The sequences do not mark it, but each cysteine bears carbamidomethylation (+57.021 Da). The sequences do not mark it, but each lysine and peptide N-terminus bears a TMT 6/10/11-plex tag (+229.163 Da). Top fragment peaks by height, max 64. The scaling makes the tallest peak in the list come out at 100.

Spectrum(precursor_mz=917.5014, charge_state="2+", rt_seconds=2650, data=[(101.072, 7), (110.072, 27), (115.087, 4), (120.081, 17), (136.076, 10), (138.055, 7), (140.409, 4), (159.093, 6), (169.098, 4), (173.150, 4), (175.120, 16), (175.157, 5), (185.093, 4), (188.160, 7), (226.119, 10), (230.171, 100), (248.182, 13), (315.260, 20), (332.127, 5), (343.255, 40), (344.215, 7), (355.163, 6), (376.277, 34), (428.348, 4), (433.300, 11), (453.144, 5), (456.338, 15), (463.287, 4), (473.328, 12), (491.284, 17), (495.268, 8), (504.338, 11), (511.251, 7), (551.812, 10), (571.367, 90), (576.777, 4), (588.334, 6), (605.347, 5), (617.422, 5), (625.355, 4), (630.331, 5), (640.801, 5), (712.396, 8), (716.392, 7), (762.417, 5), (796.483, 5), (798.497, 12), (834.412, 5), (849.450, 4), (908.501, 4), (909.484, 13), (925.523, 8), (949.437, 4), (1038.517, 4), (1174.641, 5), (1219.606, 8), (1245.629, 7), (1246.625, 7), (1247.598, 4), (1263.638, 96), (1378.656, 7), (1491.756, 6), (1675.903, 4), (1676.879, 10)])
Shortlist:
* LLDPQEFTLSGTQR - 99%
Chemical formula: C78[13C]4H133N20[15N]O26; Mass error: +2.6 ppm; Intensity explained: 61%; Cleavages seen: 7 of 13; Protein: Tenascin (TNC, P24821); Taxon: Homo sapiens; Observed mass: 1832.988 Da
Annotated peaks:
| m/z | ion |
|---|---|
| 175.12 | y1 |
| 762.42 | y7 |
| 909.48 | y8 |
| 1038.52 | y9 |
| 1263.64 | y11 |
| 1378.66 | y12 |
| 1491.76 | y13 |
| 343.26 | b1 |
| 456.34 | b2 |
| 571.37 | b3 |
| 796.48 | b5 |
| 925.52 | b6 |
| 511.25 | y9-NH3++ |
| 1245.63 | y11-H2O |
| 1246.63 | y11-NH3 |
| 315.26 | a1 |
| 428.35 | a2 |
| 908.50 | precursor-H2O++ |
| 226.12 | int PQ |
| 355.16 | int PQE |
| 101.07 | Q immonium |
| 120.08 | F immonium |
| 230.17 | whole tag |

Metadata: The sample analysed here came from Homo sapiens. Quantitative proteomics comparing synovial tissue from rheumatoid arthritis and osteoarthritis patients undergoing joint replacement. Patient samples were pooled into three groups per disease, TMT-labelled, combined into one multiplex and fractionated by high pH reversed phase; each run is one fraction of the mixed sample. Conditions of this sample: run type: fraction series; material: synovial tissue; mixed groups: rheumatoid arthritis pools and osteoarthritis pools; extract: high pH reversed-phase peptide fraction. Proteins were cut into peptides with trypsin. Precursors were fragmented using HCD; instrument: Q Exactive.